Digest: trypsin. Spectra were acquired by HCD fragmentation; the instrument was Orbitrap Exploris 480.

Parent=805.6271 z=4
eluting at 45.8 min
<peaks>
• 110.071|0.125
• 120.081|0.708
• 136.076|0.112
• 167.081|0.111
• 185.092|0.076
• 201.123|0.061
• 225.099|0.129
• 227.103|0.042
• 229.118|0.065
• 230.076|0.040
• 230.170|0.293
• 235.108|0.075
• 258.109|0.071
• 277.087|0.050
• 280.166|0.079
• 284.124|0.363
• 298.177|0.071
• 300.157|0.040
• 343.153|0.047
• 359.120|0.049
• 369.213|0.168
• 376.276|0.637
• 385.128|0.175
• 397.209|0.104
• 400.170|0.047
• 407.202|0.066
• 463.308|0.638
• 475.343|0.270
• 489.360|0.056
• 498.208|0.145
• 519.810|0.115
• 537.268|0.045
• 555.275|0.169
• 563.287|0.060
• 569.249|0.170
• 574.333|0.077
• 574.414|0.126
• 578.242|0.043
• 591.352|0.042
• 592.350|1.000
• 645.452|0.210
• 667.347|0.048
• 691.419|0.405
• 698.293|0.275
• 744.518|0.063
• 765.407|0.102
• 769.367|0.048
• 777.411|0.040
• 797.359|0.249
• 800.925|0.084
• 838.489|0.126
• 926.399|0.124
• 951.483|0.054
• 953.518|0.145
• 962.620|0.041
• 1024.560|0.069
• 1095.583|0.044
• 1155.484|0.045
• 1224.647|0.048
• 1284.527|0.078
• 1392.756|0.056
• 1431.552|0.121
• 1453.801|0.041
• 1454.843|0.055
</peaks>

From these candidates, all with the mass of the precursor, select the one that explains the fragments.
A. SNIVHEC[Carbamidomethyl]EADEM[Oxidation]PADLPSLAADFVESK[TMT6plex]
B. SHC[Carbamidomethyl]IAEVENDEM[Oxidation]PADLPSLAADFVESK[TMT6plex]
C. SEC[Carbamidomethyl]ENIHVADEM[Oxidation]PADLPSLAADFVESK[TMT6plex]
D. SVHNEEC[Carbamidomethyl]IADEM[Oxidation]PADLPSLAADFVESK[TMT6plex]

Pick B, SHC[Carbamidomethyl]IAEVENDEM[Oxidation]PADLPSLAADFVESK[TMT6plex]. Number of matched b and y ions: 13 for A, 20 for B, 13 for C and 13 for D.

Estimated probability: 95%
Identified fragments: Imm-H 110.071, Imm-F 120.081, PS-18 internal 167.081, PS internal 185.092, SL internal 201.123, b2 225.099, EV internal 229.118, ND internal 230.076, cleaved tag 230.170, AAD internal 258.109, EM[Oxidation] internal 277.087, LPS-18 internal 280.166, PAD internal 284.124, LPS internal 298.177, AEV internal 300.157, END internal 359.120, PSLA internal 369.213, y1 376.276, b3 385.128, PADL internal 397.209, y2 463.308, b4 498.208, PSLAAD internal 555.275, b5 569.249, y3-18 574.333, b10^2 578.242, y3 592.350, y4 691.419, b6 698.293, a7 769.367, b7 797.359, y5 838.489, b8 926.399, y6 953.518, y7 1024.560, y8 1095.583, b10 1155.484, b11 1284.527, y11 1392.756, b12 1431.552